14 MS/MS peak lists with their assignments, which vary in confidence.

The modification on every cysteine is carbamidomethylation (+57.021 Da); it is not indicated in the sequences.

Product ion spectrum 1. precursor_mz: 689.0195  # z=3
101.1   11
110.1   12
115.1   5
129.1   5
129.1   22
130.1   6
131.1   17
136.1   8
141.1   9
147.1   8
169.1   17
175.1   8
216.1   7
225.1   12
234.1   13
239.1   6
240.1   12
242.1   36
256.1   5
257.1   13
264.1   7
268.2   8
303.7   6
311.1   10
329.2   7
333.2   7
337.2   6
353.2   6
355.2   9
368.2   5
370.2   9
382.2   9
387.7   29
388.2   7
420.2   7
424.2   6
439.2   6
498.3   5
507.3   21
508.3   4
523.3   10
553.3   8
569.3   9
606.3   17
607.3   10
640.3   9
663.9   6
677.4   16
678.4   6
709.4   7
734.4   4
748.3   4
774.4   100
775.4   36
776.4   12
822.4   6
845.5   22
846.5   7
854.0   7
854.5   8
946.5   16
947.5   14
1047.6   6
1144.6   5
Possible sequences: no peptide assigned

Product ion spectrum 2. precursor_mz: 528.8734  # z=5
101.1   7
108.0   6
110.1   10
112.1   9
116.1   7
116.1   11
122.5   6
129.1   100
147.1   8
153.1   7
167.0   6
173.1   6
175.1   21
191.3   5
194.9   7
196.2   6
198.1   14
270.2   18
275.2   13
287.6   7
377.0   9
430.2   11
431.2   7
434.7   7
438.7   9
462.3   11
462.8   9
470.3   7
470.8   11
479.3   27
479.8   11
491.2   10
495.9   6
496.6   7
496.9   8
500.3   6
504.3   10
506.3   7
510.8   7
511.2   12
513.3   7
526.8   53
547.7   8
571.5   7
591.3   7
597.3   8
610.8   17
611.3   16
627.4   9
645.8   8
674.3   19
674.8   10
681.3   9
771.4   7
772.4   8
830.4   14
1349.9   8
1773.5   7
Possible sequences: no confident match

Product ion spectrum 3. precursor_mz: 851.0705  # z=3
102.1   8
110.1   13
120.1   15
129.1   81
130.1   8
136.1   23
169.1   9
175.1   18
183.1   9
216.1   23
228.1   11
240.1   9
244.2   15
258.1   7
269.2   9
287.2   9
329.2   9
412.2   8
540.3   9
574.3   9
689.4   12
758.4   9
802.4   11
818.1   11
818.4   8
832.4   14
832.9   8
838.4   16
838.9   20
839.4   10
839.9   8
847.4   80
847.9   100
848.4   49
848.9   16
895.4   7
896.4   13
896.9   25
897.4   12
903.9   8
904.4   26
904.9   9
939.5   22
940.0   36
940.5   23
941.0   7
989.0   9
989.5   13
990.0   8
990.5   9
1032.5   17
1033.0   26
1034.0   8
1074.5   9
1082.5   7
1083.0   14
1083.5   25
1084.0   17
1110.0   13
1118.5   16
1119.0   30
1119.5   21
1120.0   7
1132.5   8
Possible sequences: unknown

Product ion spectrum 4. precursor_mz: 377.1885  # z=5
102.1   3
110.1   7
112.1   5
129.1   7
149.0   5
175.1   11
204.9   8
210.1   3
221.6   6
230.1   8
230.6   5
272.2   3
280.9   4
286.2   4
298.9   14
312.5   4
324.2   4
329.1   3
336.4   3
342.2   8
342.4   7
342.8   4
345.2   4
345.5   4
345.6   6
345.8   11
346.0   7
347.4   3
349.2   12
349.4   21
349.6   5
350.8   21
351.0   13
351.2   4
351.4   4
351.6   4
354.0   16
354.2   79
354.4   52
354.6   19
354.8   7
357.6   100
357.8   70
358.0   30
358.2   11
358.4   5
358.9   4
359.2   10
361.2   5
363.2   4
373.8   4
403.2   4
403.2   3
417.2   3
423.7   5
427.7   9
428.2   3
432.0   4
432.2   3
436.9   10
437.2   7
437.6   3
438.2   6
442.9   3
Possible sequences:
#1 EKADVKSTAFTFRSS[Phospho]K [50%]
#2 EKADVKSTAFTFRS[Phospho]SK [25%]
#3 EKADVKSTAFT[Phospho]FRSSK [15%]
Same sequence; the site is what is uncertain.
Peak annotations (best match):
230.1 → a2 or y4-H3PO4 2+
329.1 → b3
354.4 → y6-H3PO4 2+
357.6 → prec-H3PO4 5+

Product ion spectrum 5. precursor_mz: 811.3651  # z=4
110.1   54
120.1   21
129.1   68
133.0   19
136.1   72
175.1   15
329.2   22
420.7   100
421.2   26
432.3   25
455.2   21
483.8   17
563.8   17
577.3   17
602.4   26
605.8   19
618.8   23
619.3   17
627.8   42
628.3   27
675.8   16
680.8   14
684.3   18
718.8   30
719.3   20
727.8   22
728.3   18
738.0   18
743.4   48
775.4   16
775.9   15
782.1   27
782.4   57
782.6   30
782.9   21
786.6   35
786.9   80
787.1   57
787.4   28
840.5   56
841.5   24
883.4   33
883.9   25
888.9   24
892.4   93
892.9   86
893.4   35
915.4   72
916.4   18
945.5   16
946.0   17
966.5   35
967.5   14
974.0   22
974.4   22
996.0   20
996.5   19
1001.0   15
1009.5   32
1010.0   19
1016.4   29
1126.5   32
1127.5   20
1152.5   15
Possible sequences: unassigned

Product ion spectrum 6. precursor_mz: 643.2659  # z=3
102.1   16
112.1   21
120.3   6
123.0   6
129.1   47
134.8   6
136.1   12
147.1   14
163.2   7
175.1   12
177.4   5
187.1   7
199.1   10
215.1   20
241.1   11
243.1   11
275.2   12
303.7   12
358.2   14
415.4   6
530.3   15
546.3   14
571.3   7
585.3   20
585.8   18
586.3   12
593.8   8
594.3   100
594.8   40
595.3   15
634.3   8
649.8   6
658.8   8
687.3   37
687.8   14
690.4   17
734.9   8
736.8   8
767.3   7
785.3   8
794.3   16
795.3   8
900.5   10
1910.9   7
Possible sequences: none found

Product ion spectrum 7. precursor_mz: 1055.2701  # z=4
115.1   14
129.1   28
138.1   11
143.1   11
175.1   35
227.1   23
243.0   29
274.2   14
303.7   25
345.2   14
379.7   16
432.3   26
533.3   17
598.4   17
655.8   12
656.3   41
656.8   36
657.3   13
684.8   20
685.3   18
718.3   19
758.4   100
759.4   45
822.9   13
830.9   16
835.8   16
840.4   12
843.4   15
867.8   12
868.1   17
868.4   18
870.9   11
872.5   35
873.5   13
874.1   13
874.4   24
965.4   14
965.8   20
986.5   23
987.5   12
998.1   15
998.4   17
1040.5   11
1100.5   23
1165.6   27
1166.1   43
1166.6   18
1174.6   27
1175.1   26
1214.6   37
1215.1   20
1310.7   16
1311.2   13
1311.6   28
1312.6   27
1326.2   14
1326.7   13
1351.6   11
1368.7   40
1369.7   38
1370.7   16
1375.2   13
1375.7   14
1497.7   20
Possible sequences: unidentified

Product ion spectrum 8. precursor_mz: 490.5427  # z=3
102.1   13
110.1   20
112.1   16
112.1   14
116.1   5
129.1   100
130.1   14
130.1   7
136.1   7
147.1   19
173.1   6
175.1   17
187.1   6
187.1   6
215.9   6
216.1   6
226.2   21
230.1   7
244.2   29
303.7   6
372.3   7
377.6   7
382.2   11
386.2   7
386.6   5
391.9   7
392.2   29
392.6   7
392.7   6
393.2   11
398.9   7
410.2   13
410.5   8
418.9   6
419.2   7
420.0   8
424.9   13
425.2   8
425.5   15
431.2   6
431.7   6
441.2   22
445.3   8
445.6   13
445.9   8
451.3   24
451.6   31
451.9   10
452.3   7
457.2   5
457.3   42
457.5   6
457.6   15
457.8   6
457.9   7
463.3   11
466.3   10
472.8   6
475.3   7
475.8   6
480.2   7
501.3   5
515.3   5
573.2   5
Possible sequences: none found

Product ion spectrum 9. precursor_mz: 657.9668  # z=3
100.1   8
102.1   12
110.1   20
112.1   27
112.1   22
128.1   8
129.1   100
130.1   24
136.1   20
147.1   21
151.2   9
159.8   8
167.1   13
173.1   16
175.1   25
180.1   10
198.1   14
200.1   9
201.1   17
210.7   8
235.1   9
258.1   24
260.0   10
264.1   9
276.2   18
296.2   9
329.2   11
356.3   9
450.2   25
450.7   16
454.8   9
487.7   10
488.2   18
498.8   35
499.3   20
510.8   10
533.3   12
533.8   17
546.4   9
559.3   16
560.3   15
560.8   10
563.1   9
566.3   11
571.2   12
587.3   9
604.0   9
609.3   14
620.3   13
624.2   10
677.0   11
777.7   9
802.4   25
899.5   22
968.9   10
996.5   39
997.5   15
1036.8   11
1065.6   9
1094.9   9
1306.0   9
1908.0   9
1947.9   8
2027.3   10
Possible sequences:
#1 KEAEKT[Phospho]ALS[Phospho]T[Phospho]IAVATAK [98%]
Peak annotations:
129.1 → y1-H2O
147.1 → y1
159.8 → y3 2+
200.1 → y2-H2O
201.1 → y2-NH3
258.1 → b2
329.2 → b3
510.8 → b9-H3PO4 2+

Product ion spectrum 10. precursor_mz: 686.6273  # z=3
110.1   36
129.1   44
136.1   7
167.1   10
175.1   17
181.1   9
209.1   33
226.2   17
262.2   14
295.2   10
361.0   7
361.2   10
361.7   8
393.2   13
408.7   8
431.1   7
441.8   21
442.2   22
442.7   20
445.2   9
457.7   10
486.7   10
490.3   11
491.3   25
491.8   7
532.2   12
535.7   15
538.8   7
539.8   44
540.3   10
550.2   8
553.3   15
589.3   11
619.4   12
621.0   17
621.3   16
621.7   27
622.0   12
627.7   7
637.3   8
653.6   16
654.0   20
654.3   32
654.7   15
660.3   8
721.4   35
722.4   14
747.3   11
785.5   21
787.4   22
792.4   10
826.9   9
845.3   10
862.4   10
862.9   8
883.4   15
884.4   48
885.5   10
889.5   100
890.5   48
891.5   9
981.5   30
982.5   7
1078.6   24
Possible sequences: unassigned

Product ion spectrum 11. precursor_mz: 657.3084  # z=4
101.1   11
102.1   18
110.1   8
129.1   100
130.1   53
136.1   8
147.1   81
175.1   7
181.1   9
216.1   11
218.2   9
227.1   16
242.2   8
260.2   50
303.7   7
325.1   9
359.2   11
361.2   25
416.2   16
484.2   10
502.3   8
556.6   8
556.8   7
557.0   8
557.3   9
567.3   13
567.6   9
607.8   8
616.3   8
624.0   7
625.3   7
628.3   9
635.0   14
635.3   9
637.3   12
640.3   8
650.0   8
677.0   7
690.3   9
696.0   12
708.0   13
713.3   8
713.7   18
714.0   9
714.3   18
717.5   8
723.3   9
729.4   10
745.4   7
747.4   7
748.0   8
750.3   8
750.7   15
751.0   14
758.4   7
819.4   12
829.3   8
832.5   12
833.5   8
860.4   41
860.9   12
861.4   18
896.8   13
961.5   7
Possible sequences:
#1 RGGRPWSCAGGGEGS[Phospho]LPNYGGRGLK [75%]
#2 RGGRPWS[Phospho]CAGGGEGSLPNYGGRGLK [20%]
Same sequence; the site is what is uncertain.
Peak annotations (best match):
129.1 → a1 or y1-H2O
136.1 → Imm-Y
147.1 → y1
242.2 → y2-H2O
260.2 → y2
650.0 → y12 2+
714.3 → y13 2+
750.3 → y7
751.0 → y16-H3PO4 2+
961.5 → y9

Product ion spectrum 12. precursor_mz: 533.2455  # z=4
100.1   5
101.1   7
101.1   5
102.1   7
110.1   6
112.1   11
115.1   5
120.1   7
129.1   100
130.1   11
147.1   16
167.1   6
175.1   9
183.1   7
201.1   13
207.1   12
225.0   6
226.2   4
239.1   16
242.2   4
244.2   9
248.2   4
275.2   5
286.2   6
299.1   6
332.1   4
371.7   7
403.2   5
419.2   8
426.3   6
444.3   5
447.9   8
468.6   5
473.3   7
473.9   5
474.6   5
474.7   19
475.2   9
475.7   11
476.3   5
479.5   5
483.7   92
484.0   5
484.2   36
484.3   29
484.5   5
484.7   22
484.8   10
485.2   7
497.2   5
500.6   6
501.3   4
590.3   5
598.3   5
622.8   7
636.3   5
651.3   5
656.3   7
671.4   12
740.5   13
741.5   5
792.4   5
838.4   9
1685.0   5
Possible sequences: unassigned

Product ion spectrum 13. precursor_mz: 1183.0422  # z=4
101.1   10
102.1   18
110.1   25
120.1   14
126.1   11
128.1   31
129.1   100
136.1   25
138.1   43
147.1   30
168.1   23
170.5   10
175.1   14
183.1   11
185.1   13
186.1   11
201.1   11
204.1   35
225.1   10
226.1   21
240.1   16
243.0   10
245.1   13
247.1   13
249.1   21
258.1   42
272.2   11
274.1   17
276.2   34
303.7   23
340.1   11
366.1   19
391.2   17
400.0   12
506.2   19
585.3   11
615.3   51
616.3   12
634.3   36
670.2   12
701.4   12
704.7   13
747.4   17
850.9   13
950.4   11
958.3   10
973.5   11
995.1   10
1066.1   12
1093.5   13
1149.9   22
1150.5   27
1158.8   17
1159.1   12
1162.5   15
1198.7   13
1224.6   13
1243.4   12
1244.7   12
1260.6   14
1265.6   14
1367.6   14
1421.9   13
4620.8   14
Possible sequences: none found

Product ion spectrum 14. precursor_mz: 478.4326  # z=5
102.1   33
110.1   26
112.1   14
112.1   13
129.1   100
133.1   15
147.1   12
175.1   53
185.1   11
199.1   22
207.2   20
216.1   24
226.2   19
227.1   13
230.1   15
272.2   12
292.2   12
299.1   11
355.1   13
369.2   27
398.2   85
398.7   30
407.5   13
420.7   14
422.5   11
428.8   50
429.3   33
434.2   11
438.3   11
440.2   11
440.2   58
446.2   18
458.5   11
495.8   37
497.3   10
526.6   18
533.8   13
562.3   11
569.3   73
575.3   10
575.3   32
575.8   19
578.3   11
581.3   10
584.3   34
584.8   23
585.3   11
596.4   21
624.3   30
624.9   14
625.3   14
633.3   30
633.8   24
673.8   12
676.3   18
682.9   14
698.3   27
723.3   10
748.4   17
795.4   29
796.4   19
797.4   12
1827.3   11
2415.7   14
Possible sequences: no peptide assigned

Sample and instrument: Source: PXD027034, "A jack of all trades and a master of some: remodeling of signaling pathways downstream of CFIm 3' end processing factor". Biological source: Homo sapiens. The experiment used Q Exactive HF as its mass spectrometer. The fragment scans are low resolution (about ±0.5 m/z).